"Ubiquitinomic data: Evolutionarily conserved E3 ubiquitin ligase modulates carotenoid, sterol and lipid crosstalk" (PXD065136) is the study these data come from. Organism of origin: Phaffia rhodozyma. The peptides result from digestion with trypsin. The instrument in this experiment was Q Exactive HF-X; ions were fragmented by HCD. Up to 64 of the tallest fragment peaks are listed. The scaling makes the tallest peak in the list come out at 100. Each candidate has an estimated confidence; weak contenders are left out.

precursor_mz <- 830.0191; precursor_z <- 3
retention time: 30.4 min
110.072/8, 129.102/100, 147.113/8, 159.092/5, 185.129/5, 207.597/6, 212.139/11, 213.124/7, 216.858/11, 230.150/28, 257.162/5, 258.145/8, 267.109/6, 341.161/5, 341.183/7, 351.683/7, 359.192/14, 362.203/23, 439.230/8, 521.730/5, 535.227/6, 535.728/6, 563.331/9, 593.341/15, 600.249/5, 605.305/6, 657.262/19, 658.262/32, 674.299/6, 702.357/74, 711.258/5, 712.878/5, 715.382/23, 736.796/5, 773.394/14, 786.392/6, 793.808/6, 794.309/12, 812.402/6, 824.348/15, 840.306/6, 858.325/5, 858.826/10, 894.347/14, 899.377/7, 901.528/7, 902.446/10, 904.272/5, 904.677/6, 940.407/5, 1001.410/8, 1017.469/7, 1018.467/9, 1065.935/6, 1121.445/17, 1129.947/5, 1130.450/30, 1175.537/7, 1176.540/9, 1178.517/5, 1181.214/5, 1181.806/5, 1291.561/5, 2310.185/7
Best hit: TKEEADEHEEDGTDEAPGWSQK - confident
Chemical formula: C102H150N28O45
Bonds covered: 13 of 21
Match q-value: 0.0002
Taxon: Phaffia rhodozyma
Residues the ladder does not order: T1-K2, E4-D6, E7-H8, E10-D11, G12-T13, G18-W19, S20-Q21
Fragment matches: 129.102 [y1-H2O] | 702.357 [y6] | 230.150 [b2] | 362.203 [y3] | 657.262 [b11++] | 1121.445 [y20-NH3++] | 824.348 [prec-NH3+++] | 773.394 [y7] | 359.192 [b3] | 212.139 [b2-H2O] | 902.446 [y8] | 1176.540 [y11 isotope] | 1018.467 [y9 isotope] | 258.145 [y2-NH3] | 110.072 [imm H] | 147.113 [y1] | 341.183 [b3-H2O] | 1017.469 [y9] | 1175.537 [y11] | 213.124 [b2-NH3] | 351.683 [y6++] | 535.728 [b9++ isotope] | 267.109 [internal-EH] | 674.299 [b6] | 605.305 [y5] | 793.808 [b14++] | 535.227 [b9++] | 341.161 [internal-PGW] | 159.092 [imm W] | 940.407 [b8] | 257.162 [y2-H2O] | 1129.947 [y20++] | 858.325 [b15++]